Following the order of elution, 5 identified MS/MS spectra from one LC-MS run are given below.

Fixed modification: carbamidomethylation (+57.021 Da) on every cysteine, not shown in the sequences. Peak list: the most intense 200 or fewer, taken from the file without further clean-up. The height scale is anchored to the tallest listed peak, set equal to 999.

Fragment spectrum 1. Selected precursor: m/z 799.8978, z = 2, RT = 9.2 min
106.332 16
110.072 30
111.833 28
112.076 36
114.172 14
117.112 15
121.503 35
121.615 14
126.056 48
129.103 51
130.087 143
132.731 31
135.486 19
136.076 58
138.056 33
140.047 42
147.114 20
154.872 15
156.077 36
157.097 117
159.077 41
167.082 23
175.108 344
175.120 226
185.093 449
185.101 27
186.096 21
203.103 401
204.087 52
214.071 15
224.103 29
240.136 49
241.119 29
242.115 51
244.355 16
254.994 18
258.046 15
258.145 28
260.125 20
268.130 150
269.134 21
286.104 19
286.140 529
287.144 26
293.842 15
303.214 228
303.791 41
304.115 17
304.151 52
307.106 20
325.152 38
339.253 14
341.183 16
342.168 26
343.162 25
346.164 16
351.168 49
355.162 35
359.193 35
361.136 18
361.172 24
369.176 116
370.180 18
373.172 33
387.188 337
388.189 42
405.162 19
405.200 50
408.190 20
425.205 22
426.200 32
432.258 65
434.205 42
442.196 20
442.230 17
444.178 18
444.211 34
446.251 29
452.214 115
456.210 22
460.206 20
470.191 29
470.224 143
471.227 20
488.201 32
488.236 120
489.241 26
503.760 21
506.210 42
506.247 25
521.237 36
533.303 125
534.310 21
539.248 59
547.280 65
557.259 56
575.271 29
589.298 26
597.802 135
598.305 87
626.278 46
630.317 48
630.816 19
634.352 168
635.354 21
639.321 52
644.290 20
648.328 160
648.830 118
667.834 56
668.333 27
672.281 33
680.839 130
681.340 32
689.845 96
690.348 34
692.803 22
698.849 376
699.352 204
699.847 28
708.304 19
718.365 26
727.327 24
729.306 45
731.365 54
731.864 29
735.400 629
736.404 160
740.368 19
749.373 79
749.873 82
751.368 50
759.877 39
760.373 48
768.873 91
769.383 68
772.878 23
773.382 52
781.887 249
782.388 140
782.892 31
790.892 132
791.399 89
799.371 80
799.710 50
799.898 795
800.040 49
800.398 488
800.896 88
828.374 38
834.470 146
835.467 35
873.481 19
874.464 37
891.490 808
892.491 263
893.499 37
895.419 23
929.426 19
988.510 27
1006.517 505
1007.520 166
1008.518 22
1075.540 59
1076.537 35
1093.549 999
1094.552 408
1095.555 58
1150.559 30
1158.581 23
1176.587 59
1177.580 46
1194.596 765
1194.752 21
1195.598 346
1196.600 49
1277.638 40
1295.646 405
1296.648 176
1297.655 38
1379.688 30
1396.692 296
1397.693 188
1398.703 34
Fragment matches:
175.12  y1
303.21  y2
432.26  y3
533.30  y4
634.35  y5
735.40  y6
834.47  y7
891.49  y8
446.25  y8^2+
1006.52  y9
503.76  y9^2+
1093.55  y10
547.28  y10^2+
1194.60  y11
597.80  y11^2+
1295.65  y12
648.33  y12^2+
1396.69  y13
698.85  y13^2+
749.37  y14^2+
203.10  b2
304.15  b3
405.20  b4
506.25  b5
708.30  b7
873.48  y8-H2O
874.46  y8-NH3
988.51  y9-H2O
1075.54  y10-H2O
1176.59  y11-H2O
1277.64  y12-H2O
639.32  y12-H2O^2+
689.85  y13-H2O^2+
740.37  y14-H2O^2+
185.09  b2-H2O
286.14  b3-H2O
387.19  b4-H2O
488.24  b5-H2O
575.27  b6-H2O
175.11  a2
790.89  precursor-H2O^2+
799.90  precursor^2+
129.10  internal GV-CO
157.10  internal GV
240.14  internal EK-H2O
258.15  internal EK
286.10  internal TSD-H2O
304.12  internal TSD
341.18  internal TEK-H2O
359.19  internal TEK
361.14  internal TSDG
373.17  internal DGVT
405.16  internal TTSD
186.10  b2-H2O isotope
287.14  b3-H2O isotope
388.19  b4-H2O isotope
489.24  b5-H2O isotope
534.31  y4 isotope
598.31  y11^2+ isotope
635.35  y5 isotope
648.83  y12^2+ isotope
690.35  y13-H2O^2+ isotope
699.35  y13^2+ isotope
699.85  y13^2+ 2nd isotope
736.40  y6 isotope
749.87  y14^2+ isotope
791.40  precursor-H2O^2+ isotope
800.40  precursor^2+ isotope
800.90  precursor^2+ 2nd isotope
835.47  y7 isotope
892.49  y8 isotope
893.50  y8 2nd isotope
1007.52  y9 isotope
1008.52  y9 2nd isotope
1076.54  y10-H2O isotope
1094.55  y10 isotope
1095.56  y10 2nd isotope
1195.60  y11 isotope
1196.60  y11 2nd isotope
1296.65  y12 isotope
1297.66  y12 2nd isotope
1397.69  y13 isotope
1398.70  y13 2nd isotope
Proposed sequence: TTTTTSDGVTTTEKR, probability 0.99

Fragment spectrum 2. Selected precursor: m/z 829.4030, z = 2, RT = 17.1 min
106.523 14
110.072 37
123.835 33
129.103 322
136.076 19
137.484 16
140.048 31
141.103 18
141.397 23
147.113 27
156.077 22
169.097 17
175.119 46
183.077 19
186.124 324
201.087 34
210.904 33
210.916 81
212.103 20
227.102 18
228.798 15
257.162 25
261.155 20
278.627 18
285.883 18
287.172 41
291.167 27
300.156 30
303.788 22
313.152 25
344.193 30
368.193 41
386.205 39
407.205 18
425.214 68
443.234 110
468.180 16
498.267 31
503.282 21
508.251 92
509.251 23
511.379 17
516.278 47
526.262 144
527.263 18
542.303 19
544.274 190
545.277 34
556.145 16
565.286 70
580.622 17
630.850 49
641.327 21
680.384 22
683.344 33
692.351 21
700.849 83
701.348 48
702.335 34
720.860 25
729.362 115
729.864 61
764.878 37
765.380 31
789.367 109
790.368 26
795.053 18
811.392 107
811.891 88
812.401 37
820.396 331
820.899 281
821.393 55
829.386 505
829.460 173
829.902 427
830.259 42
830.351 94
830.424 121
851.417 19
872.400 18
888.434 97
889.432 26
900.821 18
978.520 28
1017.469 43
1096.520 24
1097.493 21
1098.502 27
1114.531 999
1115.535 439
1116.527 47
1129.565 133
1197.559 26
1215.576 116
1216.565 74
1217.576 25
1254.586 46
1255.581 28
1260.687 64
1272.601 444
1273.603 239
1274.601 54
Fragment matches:
175.12  y1
443.23  y4
542.30  y5
702.34  y6
789.37  y7
888.43  y8
1017.47  y9
1114.53  y10
700.85  y13^2+
729.36  y14^2+
764.88  y15^2+
201.09  b2
386.21  b4
544.27  b6
641.33  b7
1215.58  b12
1272.60  b13
1096.52  y10-H2O
1097.49  y10-NH3
183.08  b2-H2O
368.19  b4-H2O
425.21  b5-H2O
526.26  b6-H2O
851.42  b9-H2O
1098.50  b11-H2O
1197.56  b12-H2O
1254.59  b13-H2O
516.28  a6
820.40  precursor-H2O^2+
186.12  internal GK
212.10  internal PN
227.10  internal PE
257.16  internal AGK
287.17  internal KGT
344.19  internal GKGT
527.26  b6-H2O isotope
545.28  b6 isotope
701.35  y13^2+ isotope
729.86  y14^2+ isotope
765.38  y15^2+ isotope
790.37  y7 isotope
820.90  precursor-H2O^2+ isotope
889.43  y8 isotope
1115.54  y10 isotope
1255.58  b13-H2O isotope
1273.60  b13 isotope
1274.60  b13 2nd isotope
Proposed sequence: EAGKGTPEVSCVGPNR, probability 0.99

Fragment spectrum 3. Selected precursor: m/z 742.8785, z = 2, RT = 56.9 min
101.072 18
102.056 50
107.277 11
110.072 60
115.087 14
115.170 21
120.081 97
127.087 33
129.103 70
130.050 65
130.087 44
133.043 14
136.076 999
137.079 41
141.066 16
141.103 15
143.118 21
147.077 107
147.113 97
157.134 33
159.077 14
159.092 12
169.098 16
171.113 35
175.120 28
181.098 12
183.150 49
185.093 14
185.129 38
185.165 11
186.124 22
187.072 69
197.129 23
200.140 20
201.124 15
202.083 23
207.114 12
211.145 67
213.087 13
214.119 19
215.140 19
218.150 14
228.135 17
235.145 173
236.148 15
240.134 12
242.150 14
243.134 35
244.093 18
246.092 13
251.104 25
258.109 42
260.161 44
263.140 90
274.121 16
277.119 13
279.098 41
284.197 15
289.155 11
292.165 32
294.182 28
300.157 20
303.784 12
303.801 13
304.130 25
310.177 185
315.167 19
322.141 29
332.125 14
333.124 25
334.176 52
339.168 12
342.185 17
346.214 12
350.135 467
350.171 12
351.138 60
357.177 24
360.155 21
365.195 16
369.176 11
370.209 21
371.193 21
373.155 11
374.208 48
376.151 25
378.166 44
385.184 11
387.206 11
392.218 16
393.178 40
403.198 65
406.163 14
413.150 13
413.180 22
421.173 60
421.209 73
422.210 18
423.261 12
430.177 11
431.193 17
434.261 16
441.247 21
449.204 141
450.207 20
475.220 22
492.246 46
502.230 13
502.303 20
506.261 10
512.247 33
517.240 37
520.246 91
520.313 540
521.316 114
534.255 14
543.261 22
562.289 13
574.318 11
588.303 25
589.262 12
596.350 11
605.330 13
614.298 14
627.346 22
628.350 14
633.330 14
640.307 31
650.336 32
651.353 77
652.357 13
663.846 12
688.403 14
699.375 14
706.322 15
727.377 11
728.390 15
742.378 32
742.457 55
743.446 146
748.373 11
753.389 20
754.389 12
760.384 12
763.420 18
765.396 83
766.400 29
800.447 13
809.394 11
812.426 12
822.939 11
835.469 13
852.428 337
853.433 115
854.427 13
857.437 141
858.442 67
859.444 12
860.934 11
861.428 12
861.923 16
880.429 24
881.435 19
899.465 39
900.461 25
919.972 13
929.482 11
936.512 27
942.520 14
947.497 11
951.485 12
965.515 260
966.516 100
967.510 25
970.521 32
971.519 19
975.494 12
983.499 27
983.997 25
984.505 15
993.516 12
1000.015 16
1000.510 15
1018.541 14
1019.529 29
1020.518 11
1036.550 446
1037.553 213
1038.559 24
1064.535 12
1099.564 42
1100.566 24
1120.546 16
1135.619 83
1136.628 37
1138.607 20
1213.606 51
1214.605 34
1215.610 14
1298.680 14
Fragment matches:
147.11  y1
310.18  y2
423.26  y3
520.31  y4
651.35  y5
765.40  y6
852.43  y7
965.52  y8
1036.55  y9
1135.62  y10
1298.68  y11
187.07  b2
350.14  b3
449.20  b4
520.25  b5
633.33  b6
129.10  y1-H2O
130.09  y1-NH3
292.17  y2-H2O
502.30  y4-H2O
748.37  y6-NH3
947.50  y8-H2O
1018.54  y9-H2O
1019.53  y9-NH3
332.13  b3-H2O
431.19  b4-H2O
502.23  b5-H2O
159.08  a2
322.14  a3
421.21  a4
492.25  a5
605.33  a6
143.12  internal VA-CO
171.11  internal VA
183.15  internal PI-CO
201.12  internal LS
202.08  internal SN
211.15  internal PI
235.15  internal YV-CO
246.09  internal NM
251.10  internal DY-CO
263.14  internal YV
279.10  internal DY
284.20  internal VAL
315.17  internal LSN
333.12  internal SNM
334.18  internal YVA
342.19  internal MPI
374.21  internal PIY
378.17  internal DYV
430.18  internal SNMP
136.08  imm Y
137.08  imm Y isotope
236.15  internal YV-CO isotope
351.14  b3 isotope
422.21  a4 isotope
450.21  b4 isotope
521.32  y4 isotope
652.36  y5 isotope
766.40  y6 isotope
853.43  y7 isotope
966.52  y8 isotope
1037.55  y9 isotope
1038.56  y9 2nd isotope
1136.63  y10 isotope
Proposed sequence: ADYVALSNMPIYK, probability 0.99
Probable co-eluting peptide: IADAPHFQILGNDAITDSTVK, charge 3, m/z 742.72; its peaks: b2 185.13, b3 300.16, b4 371.19, y4 434.26, y6 650.34, y7 763.42, b8 880.43, b9 993.52, y11 1120.55

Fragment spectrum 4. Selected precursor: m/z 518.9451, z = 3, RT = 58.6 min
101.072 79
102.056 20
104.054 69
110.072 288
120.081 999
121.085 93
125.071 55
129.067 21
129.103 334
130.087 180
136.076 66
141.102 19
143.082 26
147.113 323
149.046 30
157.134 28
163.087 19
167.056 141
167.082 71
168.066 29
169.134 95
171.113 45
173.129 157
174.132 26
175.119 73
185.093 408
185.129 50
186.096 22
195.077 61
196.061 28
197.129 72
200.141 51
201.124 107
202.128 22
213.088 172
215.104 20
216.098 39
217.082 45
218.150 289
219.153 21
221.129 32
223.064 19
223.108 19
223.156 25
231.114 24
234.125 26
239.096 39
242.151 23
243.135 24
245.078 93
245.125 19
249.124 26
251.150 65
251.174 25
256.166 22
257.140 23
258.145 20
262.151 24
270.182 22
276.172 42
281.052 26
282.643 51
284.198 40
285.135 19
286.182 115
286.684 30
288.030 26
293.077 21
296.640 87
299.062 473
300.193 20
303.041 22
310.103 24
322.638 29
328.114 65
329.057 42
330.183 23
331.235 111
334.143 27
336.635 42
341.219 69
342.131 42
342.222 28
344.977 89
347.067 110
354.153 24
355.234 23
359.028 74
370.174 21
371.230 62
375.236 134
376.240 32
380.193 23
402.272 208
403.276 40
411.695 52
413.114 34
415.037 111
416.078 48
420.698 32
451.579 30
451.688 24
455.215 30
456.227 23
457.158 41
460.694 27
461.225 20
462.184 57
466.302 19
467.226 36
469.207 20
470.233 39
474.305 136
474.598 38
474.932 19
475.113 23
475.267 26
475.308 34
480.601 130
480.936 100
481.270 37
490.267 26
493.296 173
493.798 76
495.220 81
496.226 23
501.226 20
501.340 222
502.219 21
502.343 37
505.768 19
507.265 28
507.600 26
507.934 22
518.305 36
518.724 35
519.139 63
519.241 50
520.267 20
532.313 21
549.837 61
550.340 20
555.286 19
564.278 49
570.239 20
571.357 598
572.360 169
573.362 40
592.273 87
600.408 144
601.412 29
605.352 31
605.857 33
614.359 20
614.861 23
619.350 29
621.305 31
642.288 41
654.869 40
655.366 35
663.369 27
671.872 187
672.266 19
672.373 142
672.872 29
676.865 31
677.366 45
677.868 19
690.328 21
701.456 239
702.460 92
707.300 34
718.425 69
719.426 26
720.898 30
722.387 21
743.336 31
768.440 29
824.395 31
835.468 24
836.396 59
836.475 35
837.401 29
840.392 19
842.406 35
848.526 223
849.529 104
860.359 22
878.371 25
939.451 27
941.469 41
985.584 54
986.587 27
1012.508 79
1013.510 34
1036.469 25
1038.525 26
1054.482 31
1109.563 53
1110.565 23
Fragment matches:
147.11  y1
218.15  y2
331.24  y3
402.27  y4
501.34  y5
251.17  y5^2+
600.41  y6
701.46  y7
848.53  y8
985.58  y9
493.30  y9^2+
549.84  y10^2+
614.36  y11^2+
671.87  y12^2+
480.60  y13^3+
213.09  b2
328.11  b3
457.16  b4
570.24  b5
707.30  b6
354.15  b6^2+
1054.48  b9
129.10  y1-H2O
130.09  y1-NH3
200.14  y2-H2O
201.12  y2-NH3
605.35  y11-H2O^2+
195.08  b2-H2O
310.10  b3-H2O
469.21  b8-H2O^2+
1036.47  b9-H2O
185.09  a2
157.13  internal AL-CO
171.11  internal VA
185.13  internal AL
217.08  internal DE-CO
221.13  internal FT-CO
223.16  internal LH-CO
231.11  internal FT-H2O
243.14  internal EL
245.08  internal DE
249.12  internal FT
251.15  internal LH
256.17  internal ALA
257.14  internal HF-CO
270.18  internal VVA
284.20  internal VAL
285.14  internal HF
300.19  internal TVV
342.13  internal PDE
355.23  internal VALA
371.23  internal TVVA
380.19  internal ELH
455.22  internal PDEL
495.22  internal DELH
592.27  internal PDELH
102.06  imm E
110.07  imm H
120.08  imm F
121.09  imm F isotope
186.10  a2 isotope
202.13  y2-NH3 isotope
219.15  y2 isotope
403.28  y4 isotope
480.94  y13^3+ isotope
481.27  y13^3+ 2nd isotope
493.80  y9^2+ isotope
496.23  internal DELH isotope
502.34  y5 isotope
550.34  y10^2+ isotope
601.41  y6 isotope
605.86  y11-H2O^2+ isotope
614.86  y11^2+ isotope
672.37  y12^2+ isotope
672.87  y12^2+ 2nd isotope
702.46  y7 isotope
849.53  y8 isotope
986.59  y9 isotope
Proposed sequence: DPDELHFTVVALAK, probability 0.99

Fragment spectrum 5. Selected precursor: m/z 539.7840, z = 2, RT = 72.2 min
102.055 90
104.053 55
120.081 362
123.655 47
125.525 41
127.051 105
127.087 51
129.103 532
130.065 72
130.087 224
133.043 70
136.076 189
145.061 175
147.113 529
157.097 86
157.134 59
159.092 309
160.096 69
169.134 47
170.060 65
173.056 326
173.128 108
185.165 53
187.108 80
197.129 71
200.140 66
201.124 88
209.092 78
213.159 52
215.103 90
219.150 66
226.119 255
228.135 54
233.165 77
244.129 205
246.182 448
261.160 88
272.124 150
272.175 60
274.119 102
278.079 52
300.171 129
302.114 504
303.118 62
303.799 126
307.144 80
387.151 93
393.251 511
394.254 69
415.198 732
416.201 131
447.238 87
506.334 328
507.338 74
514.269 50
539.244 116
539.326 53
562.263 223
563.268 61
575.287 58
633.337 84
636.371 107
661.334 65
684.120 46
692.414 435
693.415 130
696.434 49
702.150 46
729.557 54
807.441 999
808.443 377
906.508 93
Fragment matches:
147.11  y1
246.18  y2
393.25  y3
506.33  y4
692.41  y5
807.44  y6
906.51  y7
173.06  b2
272.12  b3
387.15  b4
129.10  y1-H2O
130.09  y1-NH3
145.06  a2
244.13  a3
157.10  internal GV
187.11  internal VD-CO
215.10  internal VD
233.17  internal LF-CO
261.16  internal LF
272.18  internal WL-CO
274.12  internal DW-CO
300.17  internal WL
302.11  internal DW
415.20  internal DWL
447.24  internal WLF
514.27  internal VDWL
562.26  internal DWLF
120.08  imm F
159.09  imm W
160.10  imm W isotope
303.12  internal DW isotope
394.25  y3 isotope
416.20  internal DWL isotope
507.34  y4 isotope
563.27  internal DWLF isotope
693.42  y5 isotope
808.44  y6 isotope
Proposed sequence: DGVDWLFVK, probability 0.99

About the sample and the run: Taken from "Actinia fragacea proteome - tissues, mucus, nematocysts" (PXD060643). Sample from Actinia fragacea. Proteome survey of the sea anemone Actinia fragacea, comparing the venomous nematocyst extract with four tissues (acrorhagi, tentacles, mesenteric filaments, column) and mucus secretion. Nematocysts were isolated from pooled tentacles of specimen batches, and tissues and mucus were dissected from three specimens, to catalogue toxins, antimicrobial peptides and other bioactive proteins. Experimental condition: extract: SDT buffer protein extract, trypsin digest. Cleaved with trypsin. Acquisition: HCD on Q Exactive HF.